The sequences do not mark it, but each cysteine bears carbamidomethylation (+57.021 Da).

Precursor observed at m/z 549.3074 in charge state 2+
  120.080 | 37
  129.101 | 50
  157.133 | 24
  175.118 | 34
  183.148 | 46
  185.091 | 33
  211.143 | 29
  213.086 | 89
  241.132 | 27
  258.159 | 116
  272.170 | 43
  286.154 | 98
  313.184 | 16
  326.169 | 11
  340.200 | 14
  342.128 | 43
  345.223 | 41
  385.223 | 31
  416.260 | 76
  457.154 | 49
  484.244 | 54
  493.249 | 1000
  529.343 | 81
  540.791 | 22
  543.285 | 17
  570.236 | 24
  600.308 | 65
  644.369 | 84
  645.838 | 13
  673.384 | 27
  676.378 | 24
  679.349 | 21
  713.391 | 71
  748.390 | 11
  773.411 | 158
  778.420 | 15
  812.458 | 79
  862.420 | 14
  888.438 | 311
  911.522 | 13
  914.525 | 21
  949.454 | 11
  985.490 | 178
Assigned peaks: 129.101 (y1-H2O) | 258.159 (a2) | 286.154 (b2) | 385.223 (b3) | 540.791 (p-NH3++) | 543.285 (y6) | 600.308 (y7) | 713.391 (y8) | 812.458 (y9) | 911.522 (y10)
What it could be:
* WVVIGPNGAGK: 0.99
Elemental formula: C51H80N14O13
Calculated monoisotopic mass: 1096.6029 Da
Error: -2.4 ppm
Matched intensity: 17%
Cleavages seen: 5 of 10
Protein's organism: Mycolicibacterium smegmatis
Observed mass: 1096.600 Da
Probably mixed in: IPDEDLAGLR [z=2] - 175.118 (y1) | 211.143 (b2) | 326.169 (b3) | 345.223 (y3) | 416.260 (y4) | 529.343 (y5) | 570.236 (b5) | 644.369 (y6) | 773.411 (y7) | 888.438 (y8) | 985.490 (y9)

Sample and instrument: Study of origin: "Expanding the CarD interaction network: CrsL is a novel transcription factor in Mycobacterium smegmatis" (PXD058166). Material from Mycolicibacterium smegmatis was analysed. Proteolysis was carried out with trypsin. Mass spectrometer: Orbitrap Fusion Lumos. Fragmentation method: HCD.